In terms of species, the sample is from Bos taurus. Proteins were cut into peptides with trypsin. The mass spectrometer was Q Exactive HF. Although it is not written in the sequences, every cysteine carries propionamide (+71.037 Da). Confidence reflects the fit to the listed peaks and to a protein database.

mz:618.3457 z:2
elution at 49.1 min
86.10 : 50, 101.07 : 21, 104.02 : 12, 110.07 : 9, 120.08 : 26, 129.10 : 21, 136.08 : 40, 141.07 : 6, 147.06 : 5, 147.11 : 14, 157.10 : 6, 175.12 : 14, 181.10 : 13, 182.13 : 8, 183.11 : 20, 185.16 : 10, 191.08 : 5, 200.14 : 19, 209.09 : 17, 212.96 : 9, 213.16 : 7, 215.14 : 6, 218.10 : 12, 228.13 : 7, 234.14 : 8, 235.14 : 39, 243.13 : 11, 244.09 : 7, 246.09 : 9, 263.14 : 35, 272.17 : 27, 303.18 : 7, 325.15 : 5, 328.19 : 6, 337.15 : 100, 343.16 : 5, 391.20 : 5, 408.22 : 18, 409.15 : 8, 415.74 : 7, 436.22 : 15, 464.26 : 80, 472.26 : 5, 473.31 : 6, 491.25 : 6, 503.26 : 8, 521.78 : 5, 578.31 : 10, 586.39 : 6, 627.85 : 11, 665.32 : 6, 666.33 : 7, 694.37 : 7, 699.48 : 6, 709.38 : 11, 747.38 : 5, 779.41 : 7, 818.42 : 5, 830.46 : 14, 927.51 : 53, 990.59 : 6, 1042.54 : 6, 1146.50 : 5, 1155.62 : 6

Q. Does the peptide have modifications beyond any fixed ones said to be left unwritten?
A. Modifications to report: none.

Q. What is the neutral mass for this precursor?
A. Mass (neutral) 1234.677 Da, computed as (m/z − 1.00728) × 2.

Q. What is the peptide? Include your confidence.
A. CAYQILVQVK
Confidence: 99%

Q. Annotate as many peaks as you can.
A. y1+ at 147.11, y4+ at 473.31, y5+ at 586.39, y6+ at 699.48, y8+ at 990.59, b2+ at 246.09, b3+ at 409.15, y1-H2O+ at 129.10, a1+ at 147.06, a2+ at 218.10, L/I immonium at 86.10, Q immonium at 101.07, Y immonium at 136.08

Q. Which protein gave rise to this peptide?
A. Serine/threonine-protein phosphatase (PPP5C, F1N719), residues 208 to 217.